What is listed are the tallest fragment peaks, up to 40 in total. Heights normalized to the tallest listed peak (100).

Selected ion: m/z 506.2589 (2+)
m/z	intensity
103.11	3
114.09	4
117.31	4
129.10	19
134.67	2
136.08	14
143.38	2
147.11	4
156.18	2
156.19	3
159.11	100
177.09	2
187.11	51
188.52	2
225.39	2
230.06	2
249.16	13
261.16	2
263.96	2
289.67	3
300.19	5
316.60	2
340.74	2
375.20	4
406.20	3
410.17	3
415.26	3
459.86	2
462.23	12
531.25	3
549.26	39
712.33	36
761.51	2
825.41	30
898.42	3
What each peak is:
mz,ion
147.11,y1
261.16,y2
375.20,y3
462.23,y4
549.26,y5
712.33,y6
825.41,y7
187.11,b2
300.19,b3
129.10,y1-H2O
531.25,y5-H2O
159.11,a2
136.08,imm Y
Peptide matches:
1) SVLYSSNNK [99%]
Formula: C43H70N12O16
Precursor error: -0.0 ppm
Matched intensity: 83%
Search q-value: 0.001
Organism: Homo sapiens
Neutral mass: 1010.503 Da
Peptide ends: one end was not made by the enzyme
Residues whose order the peaks leave open: S1-V2

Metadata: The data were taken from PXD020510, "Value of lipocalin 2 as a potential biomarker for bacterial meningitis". Species sampled: Homo sapiens. Discovery proteomics of cerebrospinal fluid from adults with bacterial meningitis, tuberculous meningitis, encephalitis or non-CNS infections, to find protein biomarkers that identify the cause of CNS infection. Candidates (lipocalin 2) were then validated by ELISA in an independent cohort. Sample details: material: cerebrospinal fluid. Proteins were cut into peptides with trypsin. Data were collected on Q Exactive HF.